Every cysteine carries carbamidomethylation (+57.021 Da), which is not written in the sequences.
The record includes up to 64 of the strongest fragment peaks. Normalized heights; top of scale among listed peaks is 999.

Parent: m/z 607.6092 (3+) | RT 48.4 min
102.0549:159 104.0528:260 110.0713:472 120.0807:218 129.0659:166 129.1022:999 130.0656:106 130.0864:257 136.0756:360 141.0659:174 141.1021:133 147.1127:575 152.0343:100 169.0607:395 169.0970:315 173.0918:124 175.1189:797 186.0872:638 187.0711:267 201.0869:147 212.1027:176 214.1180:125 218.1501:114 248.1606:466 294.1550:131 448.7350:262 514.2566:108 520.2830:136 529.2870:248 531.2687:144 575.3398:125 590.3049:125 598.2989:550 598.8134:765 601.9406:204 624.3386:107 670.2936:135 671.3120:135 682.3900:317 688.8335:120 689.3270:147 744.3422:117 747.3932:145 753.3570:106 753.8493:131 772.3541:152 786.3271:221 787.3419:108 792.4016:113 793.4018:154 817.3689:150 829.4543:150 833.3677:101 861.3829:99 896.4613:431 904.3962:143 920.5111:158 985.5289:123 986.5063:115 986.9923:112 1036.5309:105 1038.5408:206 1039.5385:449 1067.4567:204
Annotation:
129.1022,y1-H2O
147.1127,y1
136.0756,immonium Y
104.0528,immonium M
130.0864,y1-NH3
601.9406,precursor-NH3^3
102.0549,immonium E
689.3270,y11^2
753.8493,y12^2
214.1180,b2
218.1501,y2
624.3386,y5
861.3829,y14^2
Proposed peptide: VNTEMM[Oxidation]NTM[Oxidation]IYDKAK
Estimated probability: 35%
Alternative assignments: VNTEM[Oxidation]MNTM[Oxidation]IYDKAK, 30%; VNTEM[Oxidation]M[Oxidation]NTMIYDKAK, 25%
Positional isomers that this scan does not fully resolve.

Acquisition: Digestion protease: trypsin. Spectra were acquired by HCD fragmentation; the instrument was Orbitrap Exploris 480.